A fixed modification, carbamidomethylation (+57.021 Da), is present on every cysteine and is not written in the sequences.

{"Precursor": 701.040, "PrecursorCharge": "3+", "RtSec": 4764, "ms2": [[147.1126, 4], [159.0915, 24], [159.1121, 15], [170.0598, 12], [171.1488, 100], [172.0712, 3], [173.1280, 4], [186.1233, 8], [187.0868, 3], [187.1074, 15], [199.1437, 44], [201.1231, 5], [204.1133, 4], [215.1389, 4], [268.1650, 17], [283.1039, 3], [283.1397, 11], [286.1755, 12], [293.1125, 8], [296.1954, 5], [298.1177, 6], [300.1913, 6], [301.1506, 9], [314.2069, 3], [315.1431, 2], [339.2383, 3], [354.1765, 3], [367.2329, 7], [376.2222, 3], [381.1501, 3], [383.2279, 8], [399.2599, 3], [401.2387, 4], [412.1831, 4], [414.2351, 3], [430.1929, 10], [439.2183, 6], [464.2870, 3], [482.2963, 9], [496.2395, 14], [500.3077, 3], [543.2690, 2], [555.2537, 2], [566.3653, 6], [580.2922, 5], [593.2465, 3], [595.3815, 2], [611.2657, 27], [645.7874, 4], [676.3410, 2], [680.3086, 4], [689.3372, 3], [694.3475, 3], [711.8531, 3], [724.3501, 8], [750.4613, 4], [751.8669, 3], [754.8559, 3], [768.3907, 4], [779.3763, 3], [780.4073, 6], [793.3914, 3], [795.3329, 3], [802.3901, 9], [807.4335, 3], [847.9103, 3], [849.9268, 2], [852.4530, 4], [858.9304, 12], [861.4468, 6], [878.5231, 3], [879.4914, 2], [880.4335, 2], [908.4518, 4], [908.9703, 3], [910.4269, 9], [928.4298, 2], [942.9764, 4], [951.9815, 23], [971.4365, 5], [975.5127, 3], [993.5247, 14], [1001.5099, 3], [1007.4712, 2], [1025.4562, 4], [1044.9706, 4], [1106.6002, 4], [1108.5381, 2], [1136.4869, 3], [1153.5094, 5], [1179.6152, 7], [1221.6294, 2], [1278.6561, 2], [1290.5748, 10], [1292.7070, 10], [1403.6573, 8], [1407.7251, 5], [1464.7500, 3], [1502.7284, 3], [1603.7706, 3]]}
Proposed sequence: VVSVLTVLHQDWLN(deam)GKEY [near certain]
Formula: C97H149N23O29 | Calculated monoisotopic mass: 2100.0892 Da | Bond coverage: 15 of 17 | Precursor neutral mass: 2100.098 Da
Ion assignments:
159.0915 → imm(W)
159.1121 → VS-CO internal
171.1488 → a2
173.1280 → TV-CO internal
186.1233 → GK internal
187.1074 → VS internal
199.1437 → b2
201.1231 → TV internal
215.1389 → LT internal
268.1650 → b3-H2O
286.1755 → b3
293.1125 → y2-H2O
296.1954 → VLT-H2O internal
300.1913 → SVL internal
301.1506 → N(deam)GK internal
314.2069 → VLT internal
367.2329 → b4-H2O
381.1501 → HQD internal
399.2599 → VSVL internal
401.2387 → SVLT internal
414.2351 → LN(deam)GK internal
430.1929 → N(deam)GKE internal
439.2183 → y3
496.2395 → y4
611.2657 → y5
645.7874 → y10++
724.3501 → y6
751.8669 → y12++
793.3914 → y13-H2O++
802.3901 → y13++
849.9268 → y14-H2O++
858.9304 → y14++
910.4269 → y7
942.9764 → y16-H2O++
951.9815 → y16++
1001.5099 → y17++
1025.4562 → y8
1136.4869 → y9-NH3
1153.5094 → y9
1290.5748 → y10
1403.6573 → y11
1502.7284 → y12
1603.7706 → y13

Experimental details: Organism: Homo sapiens. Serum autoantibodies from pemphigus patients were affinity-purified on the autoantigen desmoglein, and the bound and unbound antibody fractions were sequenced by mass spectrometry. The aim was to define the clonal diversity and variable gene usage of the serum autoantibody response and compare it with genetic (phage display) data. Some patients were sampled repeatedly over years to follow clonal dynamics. The sample: material: serum antibodies; clinical group: pemphigus; extract: desmoglein affinity column unbound fraction; method: LC-MS/MS, Q Exactive Plus. The method of fragmentation was HCD.